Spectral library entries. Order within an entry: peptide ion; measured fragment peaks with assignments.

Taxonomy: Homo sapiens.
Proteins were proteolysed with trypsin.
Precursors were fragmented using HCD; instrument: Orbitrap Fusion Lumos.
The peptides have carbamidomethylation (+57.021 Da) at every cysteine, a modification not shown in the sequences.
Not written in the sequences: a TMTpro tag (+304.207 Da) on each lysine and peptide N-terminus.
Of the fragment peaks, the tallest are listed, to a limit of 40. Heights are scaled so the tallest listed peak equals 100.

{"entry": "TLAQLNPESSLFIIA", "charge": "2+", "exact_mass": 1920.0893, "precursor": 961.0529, "ions": [[120.08, 2, "immonium F"], [178.41, 8], [199.11, 4, "int(PE-CO)"], [199.18, 2], [203.14, 2, "y2"], [212.10, 2, "int(NP)"], [227.10, 14, "int(PE)"], [228.13, 3, "int(LN)"], [233.16, 4, "int(LF-CO)"], [261.16, 3, "int(LF)"], [295.70, 2], [296.12, 7, "int(PES-H2O)"], [314.13, 8, "int(PES)"], [341.15, 2, "int(NPE)"], [359.72, 4], [365.15, 20], [383.16, 9], [406.26, 2, "b1"], [416.27, 9], [473.29, 8], [479.19, 3], [496.24, 4], [519.35, 5, "b2"], [521.81, 3], [577.82, 7], [586.34, 4], [590.38, 9, "b3"], [621.34, 2], [646.84, 6], [655.36, 3], [661.32, 2, "int(PESSLF)"], [718.44, 24, "b4"], [831.53, 25, "b5"], [917.57, 5, "a6"], [928.54, 2, "b6-NH3"], [944.57, 3], [945.57, 100, "b6"], [1171.66, 4, "b8"], [1327.72, 6, "b10-H2O"], [1345.73, 2, "b10"]]}
Match probability: 0.99

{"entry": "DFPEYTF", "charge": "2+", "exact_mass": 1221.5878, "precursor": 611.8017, "ions": [[110.07, 4], [119.05, 2], [120.08, 16, "immonium F"], [136.08, 66, "immonium Y"], [166.09, 20, "y1"], [178.41, 29], [192.10, 4], [199.11, 2, "int(PE-CO)"], [202.09, 2], [221.13, 4], [227.10, 8, "int(PE)"], [230.17, 3], [237.12, 9, "int(YT-CO)"], [249.12, 5, "y2-H2O"], [265.12, 8, "int(YT)"], [267.13, 25, "y2"], [277.12, 2], [305.21, 3, "intact tag"], [323.23, 4], [332.69, 2], [412.19, 5, "y3-H2O"], [420.24, 35, "b1"], [451.32, 14], [523.29, 2], [539.32, 9, "a2"], [550.39, 7], [567.31, 71, "b2"], [590.35, 2], [608.36, 5], [638.28, 2, "y5-H2O"], [663.47, 2], [664.36, 5, "b3"], [707.43, 4], [765.41, 19, "a4"], [792.40, 2], [793.41, 100, "b4"], [821.47, 7], [928.47, 13, "a5"], [956.47, 13, "b5"], [1039.50, 3, "b6-H2O"]]}
Match probability: 0.99

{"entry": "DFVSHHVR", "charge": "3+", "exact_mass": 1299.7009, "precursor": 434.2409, "ions": [[110.07, 33, "immonium H"], [120.08, 27, "immonium F"], [158.09, 3, "y1-NH3"], [175.09, 9], [175.12, 35, "y1"], [178.41, 21], [206.13, 14, "y3²⁺"], [209.14, 6, "int(HV-CO)"], [217.10, 5], [219.15, 6], [235.11, 100], [237.13, 8, "int(HV)"], [263.10, 19], [274.19, 24, "y2"], [274.66, 9, "y4²⁺"], [275.13, 4, "int(HH)"], [305.21, 6, "intact tag"], [313.85, 5], [323.23, 57], [358.70, 3, "y6-H2O²⁺"], [364.25, 13], [394.22, 9, "y3-NH3"], [395.90, 4], [404.28, 4], [406.26, 11], [411.25, 45, "y3"], [420.24, 9, "b1"], [470.28, 21], [491.32, 5], [501.31, 4], [519.81, 8], [529.31, 4], [548.31, 24, "y4"], [617.33, 18, "y5-H2O"], [716.39, 16, "y6-H2O"], [778.41, 5], [779.41, 8], [783.42, 4], [784.43, 7], [878.48, 4]]}
Match probability: 0.99